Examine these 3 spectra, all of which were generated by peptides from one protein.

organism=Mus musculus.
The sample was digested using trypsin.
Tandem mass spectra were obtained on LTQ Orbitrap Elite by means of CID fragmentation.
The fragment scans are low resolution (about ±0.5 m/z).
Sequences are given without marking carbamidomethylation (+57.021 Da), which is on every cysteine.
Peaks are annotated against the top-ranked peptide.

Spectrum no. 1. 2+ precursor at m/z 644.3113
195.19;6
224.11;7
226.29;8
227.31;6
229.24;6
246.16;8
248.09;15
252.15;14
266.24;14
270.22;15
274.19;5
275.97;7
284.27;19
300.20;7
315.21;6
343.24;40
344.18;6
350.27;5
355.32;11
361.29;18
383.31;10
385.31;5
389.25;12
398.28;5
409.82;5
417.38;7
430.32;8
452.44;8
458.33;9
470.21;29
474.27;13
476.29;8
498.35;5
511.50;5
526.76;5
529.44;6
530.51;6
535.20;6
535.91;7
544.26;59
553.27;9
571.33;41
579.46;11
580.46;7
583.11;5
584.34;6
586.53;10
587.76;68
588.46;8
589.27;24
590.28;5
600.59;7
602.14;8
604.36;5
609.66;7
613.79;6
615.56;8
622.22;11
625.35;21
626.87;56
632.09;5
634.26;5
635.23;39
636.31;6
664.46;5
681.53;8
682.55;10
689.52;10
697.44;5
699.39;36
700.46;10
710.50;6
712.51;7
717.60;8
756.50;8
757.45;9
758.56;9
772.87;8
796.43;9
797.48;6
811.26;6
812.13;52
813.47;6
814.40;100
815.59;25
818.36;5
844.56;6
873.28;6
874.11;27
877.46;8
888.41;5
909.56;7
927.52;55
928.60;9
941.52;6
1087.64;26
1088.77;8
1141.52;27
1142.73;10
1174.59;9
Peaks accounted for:
y2	284.27
y3	470.21
y4	571.33
y5	699.39
y6	814.40
y7	927.52
y8	1087.64
y8++	544.26
y9	1174.59
y9++	587.76
b3	361.29
b4	474.27
b5	589.27
b7	818.36
b9	1141.52
y2-H2O	266.24
y6-H2O	796.43
y7-H2O	909.56
b3-H2O	343.24
precursor-H2O++	635.23
b5 13C	590.28
y5 13C	700.46
y6 13C	815.59
y7 13C	928.60
y8 13C	1088.77
Top hit: ISCIDQTWHK
Reliability: 0.99

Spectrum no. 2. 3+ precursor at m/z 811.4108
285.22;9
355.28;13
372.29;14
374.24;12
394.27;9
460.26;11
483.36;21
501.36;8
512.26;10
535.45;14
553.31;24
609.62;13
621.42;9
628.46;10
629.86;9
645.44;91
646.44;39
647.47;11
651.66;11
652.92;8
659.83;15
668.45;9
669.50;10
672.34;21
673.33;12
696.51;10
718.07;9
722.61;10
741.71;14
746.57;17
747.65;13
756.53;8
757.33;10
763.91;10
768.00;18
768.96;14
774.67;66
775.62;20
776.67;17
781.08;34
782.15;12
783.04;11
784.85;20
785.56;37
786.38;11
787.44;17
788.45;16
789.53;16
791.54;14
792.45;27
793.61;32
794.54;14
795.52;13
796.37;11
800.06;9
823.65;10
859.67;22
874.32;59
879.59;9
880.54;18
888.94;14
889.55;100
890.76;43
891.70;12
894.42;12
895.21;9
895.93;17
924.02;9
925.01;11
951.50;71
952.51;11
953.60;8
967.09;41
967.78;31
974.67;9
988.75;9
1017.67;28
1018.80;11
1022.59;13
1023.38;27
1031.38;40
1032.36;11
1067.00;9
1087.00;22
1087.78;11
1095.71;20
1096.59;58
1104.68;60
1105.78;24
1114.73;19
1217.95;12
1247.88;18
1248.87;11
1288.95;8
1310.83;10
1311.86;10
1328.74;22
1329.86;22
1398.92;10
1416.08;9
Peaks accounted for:
y5	645.44
y6	774.67
y7	889.55
y8	1017.67
y9	1104.68
y10++	609.62
y12++	741.71
y14++	874.32
y16++	967.09
y17++	1031.38
y18++	1095.71
b4	372.29
b9	951.50
b12	1328.74
b16++	894.42
y5-NH3	628.46
y6-H2O	756.53
b10-H2O	1096.59
y5 13C	646.44
y6 13C	775.62
b9 13C	952.51
y8 13C	1018.80
y9 13C	1105.78
b12 13C	1329.86
Top hit: AGNEQSVHQYTISKDEPLFLR
Reliability: 0.99

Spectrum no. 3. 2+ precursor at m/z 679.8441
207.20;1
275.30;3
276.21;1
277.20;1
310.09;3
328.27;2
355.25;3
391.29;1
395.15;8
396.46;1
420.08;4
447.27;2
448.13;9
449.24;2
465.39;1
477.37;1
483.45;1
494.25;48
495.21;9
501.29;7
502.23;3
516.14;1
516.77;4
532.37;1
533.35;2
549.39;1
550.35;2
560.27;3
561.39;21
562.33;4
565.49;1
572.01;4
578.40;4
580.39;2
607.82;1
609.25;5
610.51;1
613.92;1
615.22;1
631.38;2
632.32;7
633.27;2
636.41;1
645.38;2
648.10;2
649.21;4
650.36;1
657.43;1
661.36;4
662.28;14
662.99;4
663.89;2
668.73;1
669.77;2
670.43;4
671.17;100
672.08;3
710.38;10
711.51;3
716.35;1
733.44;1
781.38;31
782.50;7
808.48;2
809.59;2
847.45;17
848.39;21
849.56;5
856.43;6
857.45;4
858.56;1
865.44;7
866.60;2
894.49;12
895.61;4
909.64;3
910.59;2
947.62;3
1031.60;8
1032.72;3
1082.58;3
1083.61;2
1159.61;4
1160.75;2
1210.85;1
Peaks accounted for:
y3	395.15
y4	494.25
y5	609.25
y6	710.38
y7	781.38
y8	894.49
y9	1031.60
y10	1159.61
b5	578.40
b6	649.21
b8	865.44
b3-H2O	310.09
b4-H2O	447.27
b4-NH3	448.13
b5-H2O	560.27
b5-NH3	561.39
b6-NH3	632.32
b8-H2O	847.45
b8-NH3	848.39
b9-NH3	947.62
precursor-H2O++	671.17
b4-NH3 13C	449.24
y4 13C	495.21
b5-NH3 13C	562.33
b6-NH3 13C	633.27
b6 13C	650.36
y6 13C	711.51
y7 13C	782.50
b8-NH3 13C	849.56
b8 13C	866.60
y8 13C	895.61
y9 13C	1032.72
y10 13C	1160.75
Top hit: QAQHLATDVGYR
Reliability: 0.99

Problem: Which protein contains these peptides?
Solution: Nebulin-related-anchoring protein (Nrap, Q80XB4).